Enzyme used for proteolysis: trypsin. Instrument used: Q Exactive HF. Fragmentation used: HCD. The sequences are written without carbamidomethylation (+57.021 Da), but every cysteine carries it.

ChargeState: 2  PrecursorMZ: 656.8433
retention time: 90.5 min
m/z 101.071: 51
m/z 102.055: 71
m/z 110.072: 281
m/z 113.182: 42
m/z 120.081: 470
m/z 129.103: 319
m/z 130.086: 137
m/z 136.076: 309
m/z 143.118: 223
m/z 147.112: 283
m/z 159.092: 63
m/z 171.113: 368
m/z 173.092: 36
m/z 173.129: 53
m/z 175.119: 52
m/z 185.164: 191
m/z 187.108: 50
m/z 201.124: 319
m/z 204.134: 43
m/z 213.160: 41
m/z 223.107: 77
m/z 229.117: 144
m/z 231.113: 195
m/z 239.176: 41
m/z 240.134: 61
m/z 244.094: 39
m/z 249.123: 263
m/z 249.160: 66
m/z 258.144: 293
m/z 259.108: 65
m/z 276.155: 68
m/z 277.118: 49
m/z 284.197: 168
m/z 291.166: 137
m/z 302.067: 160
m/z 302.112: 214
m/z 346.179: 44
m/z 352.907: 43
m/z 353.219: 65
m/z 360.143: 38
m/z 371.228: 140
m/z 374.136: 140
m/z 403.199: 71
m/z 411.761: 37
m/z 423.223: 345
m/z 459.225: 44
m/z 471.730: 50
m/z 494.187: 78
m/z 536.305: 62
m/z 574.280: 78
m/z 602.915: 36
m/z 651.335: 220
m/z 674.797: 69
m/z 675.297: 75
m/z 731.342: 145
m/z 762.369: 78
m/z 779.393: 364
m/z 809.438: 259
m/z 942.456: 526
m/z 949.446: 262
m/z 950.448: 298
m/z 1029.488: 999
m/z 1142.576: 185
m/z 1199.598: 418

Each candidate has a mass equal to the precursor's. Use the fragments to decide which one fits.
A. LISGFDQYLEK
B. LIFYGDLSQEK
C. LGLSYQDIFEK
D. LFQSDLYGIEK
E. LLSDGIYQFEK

C.

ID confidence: 0.99
Peak labels:
* 101.071 = Imm-Q
* 102.055 = Imm-E
* 120.081 = Imm-F
* 129.103 = y1-H2O
* 130.086 = y1-NH3
* 136.076 = Imm-Y
* 143.118 = a2
* 147.112 = y1
* 171.113 = b2
* 173.129 = internal LS-CO
* 201.124 = internal LS
* 229.117 = internal DI
* 244.094 = internal QD
* 249.123 = internal FE-CO
* 258.144 = y2-H2O
* 259.108 = internal FE-H2O
* 276.155 = y2
* 277.118 = internal FE
* 284.197 = b3
* 353.219 = b4-H2O
* 371.228 = b4
* 423.223 = y3
* 471.730 = y7++
* 494.187 = internal SYQD
* 536.305 = y4
* 651.335 = y5
* 762.369 = y6-NH3
* 779.393 = y6
* 942.456 = y7
* 1029.488 = y8
* 1142.576 = y9
* 1199.598 = y10